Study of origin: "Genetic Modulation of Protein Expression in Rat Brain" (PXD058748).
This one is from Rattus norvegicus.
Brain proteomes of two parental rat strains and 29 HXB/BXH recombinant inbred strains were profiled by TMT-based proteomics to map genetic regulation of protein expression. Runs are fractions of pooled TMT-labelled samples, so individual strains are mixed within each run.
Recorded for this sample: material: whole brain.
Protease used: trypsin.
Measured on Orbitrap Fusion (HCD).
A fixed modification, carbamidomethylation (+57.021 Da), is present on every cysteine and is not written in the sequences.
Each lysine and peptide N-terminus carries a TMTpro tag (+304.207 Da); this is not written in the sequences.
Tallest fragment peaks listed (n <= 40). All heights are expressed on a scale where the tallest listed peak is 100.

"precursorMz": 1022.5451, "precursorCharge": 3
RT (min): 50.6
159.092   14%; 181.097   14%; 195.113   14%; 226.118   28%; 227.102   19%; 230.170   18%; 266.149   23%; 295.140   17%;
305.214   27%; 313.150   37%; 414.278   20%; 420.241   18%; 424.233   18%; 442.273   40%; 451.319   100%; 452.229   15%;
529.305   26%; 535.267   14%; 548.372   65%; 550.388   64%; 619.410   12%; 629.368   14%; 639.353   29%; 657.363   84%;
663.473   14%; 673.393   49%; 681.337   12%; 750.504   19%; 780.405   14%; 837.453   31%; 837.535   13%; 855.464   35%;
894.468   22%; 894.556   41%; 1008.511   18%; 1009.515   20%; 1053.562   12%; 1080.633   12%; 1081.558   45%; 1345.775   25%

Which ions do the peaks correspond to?
y1 at 451.319, b3 at 657.363, y2 at 550.388, y10(2+) at 673.393, b7 at 1081.558, y6 at 894.556, b1 at 442.273, internal SQP at 313.150, b5 at 855.464, b5-18 at 837.453, b3-18 at 639.353, internal QP at 226.118, cleaved tag at 305.214, b2 at 529.305, y10 at 1345.775, internal PPA at 266.149, a1 at 414.278, y4 at 750.504, internal PE at 227.102, internal SQP-18 at 295.140, internal PPAW at 452.229, y3 at 663.473, imm. W at 159.092, internal PP at 195.113, a3 at 629.368, y5 at 837.535, y7 at 1080.633, a7 at 1053.562

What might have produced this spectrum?
- HSQPTPEPQSPTEPPAWGSSIVK (prob. 99%)
Looks chimeric with: DSSSVVEWTQAPK/2 at m/z 1021.55, with y2 at 548.372, y3 at 619.410, b4 at 681.337, b5 at 780.405, b7 at 1008.511